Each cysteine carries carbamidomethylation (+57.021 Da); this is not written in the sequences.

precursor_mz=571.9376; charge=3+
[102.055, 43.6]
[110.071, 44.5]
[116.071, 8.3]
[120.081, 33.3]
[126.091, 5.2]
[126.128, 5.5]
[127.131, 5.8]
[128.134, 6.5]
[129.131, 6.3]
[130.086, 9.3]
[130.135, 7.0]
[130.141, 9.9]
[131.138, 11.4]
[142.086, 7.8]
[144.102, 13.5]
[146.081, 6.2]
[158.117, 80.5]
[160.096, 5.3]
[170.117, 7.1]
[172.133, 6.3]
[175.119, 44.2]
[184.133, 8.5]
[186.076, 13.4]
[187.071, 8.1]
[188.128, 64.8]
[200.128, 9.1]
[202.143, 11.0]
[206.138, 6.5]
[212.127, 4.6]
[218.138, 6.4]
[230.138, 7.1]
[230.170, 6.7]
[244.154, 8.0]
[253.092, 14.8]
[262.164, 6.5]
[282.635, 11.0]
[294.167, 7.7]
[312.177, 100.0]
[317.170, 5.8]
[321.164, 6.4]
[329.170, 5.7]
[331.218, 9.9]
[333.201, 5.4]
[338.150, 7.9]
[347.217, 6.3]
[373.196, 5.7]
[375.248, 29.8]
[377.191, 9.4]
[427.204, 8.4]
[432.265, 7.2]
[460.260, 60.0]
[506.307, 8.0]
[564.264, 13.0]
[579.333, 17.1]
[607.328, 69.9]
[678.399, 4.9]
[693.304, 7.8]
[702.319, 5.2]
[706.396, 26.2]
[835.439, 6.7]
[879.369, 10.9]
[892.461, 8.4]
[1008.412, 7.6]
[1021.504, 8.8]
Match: TKTEFVEGEEHDHR [highly likely, 90%]
Modified residues: none
Molecular formula: C72H108N22O27
Source protein: Kinesin-like protein KIF14 (KIF14, Q15058)
Order not shown by the fragments: T1-V6, G8-E9
Peaks accounted for:
[102.055, 43.6] <imm. E>
[110.071, 44.5] <imm. H>
[116.071, 8.3] <?>
[120.081, 33.3] <imm. F>
[126.091, 5.2] <?>
[126.128, 5.5] <?>
[127.131, 5.8] <?>
[128.134, 6.5] <?>
[129.131, 6.3] <?>
[130.086, 9.3] <?>
[130.135, 7.0] <?>
[130.141, 9.9] <?>
[131.138, 11.4] <?>
[142.086, 7.8] <?>
[144.102, 13.5] <?>
[146.081, 6.2] <?>
[158.117, 80.5] <?>
[160.096, 5.3] <?>
[170.117, 7.1] <?>
[172.133, 6.3] <?>
[175.119, 44.2] <y1>
[184.133, 8.5] <?>
[186.076, 13.4] <?>
[187.071, 8.1] <?>
[188.128, 64.8] <?>
[200.128, 9.1] <?>
[202.143, 11.0] <?>
[206.138, 6.5] <?>
[212.127, 4.6] <?>
[218.138, 6.4] <?>
[230.138, 7.1] <?>
[230.170, 6.7] <?>
[244.154, 8.0] <?>
[253.092, 14.8] <?>
[262.164, 6.5] <?>
[282.635, 11.0] <y4++>
[294.167, 7.7] <y2-H2O>
[312.177, 100.0] <y2>
[317.170, 5.8] <?>
[321.164, 6.4] <?>
[329.170, 5.7] <?>
[331.218, 9.9] <?>
[333.201, 5.4] <?>
[338.150, 7.9] <y5-H2O++>
[347.217, 6.3] <?>
[373.196, 5.7] <?>
[375.248, 29.8] <?>
[377.191, 9.4] <?>
[427.204, 8.4] <y3>
[432.265, 7.2] <?>
[460.260, 60.0] <?>
[506.307, 8.0] <?>
[564.264, 13.0] <y4>
[579.333, 17.1] <?>
[607.328, 69.9] <?>
[678.399, 4.9] <?>
[693.304, 7.8] <y5>
[702.319, 5.2] <?>
[706.396, 26.2] <?>
[835.439, 6.7] <?>
[879.369, 10.9] <y7>
[892.461, 8.4] <?>
[1008.412, 7.6] <y8>
[1021.504, 8.8] <?>

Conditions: The sample was prepared from Homo sapiens. FASP tryptic digestion, TMT-10plex labelling, pooled and separated by HiRIEF isoelectric focusing (IPG strips), fractions run on nano C18 LC with Q Exactive, HCD MS/MS top 5. The sample: strain: U1810; material: lung cancer cell line cells; time: 32 h after transfection; method: TMT-10plex, HiRIEF, Q Exactive. The peptide ions were fragmented by HCD.